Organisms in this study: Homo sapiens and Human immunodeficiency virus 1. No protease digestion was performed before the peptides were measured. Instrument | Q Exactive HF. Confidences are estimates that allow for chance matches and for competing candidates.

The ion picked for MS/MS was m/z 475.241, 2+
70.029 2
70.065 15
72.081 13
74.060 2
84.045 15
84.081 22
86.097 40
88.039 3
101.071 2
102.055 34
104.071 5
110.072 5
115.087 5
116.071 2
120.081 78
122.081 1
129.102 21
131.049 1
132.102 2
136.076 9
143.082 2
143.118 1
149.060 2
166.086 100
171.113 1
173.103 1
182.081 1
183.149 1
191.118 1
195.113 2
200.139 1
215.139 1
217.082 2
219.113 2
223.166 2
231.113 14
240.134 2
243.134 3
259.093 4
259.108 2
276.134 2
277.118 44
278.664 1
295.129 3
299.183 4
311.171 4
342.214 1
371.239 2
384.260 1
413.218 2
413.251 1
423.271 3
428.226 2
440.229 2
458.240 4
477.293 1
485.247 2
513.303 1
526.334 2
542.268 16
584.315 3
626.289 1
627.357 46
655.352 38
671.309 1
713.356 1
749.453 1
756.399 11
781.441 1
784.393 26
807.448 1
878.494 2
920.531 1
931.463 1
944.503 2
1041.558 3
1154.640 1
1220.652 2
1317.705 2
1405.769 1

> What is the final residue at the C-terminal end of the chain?
Phenylalanine (F).

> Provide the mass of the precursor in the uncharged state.
Neutral mass = 2 × (m/z − 1.00728) = 948.467 Da.

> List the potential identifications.
- AARADGLEF | 0.99

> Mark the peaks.
84.045	Imm-E-H2O
86.097	Imm-L/I
88.039	Imm-D
102.055	Imm-E
115.087	a(2)
120.081	Imm-F
143.082	b(2)
143.118	int(GL-CO)
166.086	y(1)
171.113	int(GL)
215.139	int(LE-CO)
243.134	int(LE)
277.118	y(2)-H2O
295.129	y(2)
299.183	b(3)
485.247	b(5)
542.268	b(6)
627.357	a(7)
655.352	b(7)
756.399	a(8)
784.393	b(8)

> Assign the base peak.
m/z 166.086 is assigned as y(1), that is, the last residue (F), charge 1+.

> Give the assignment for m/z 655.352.
m/z 655.352 is identified as b(7), representing the first 7 residues (AARADGL), charge 1+.

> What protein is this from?
Neurexin-2 (NRXN2, Q9P2S2, Homo sapiens), residues 23 to 31.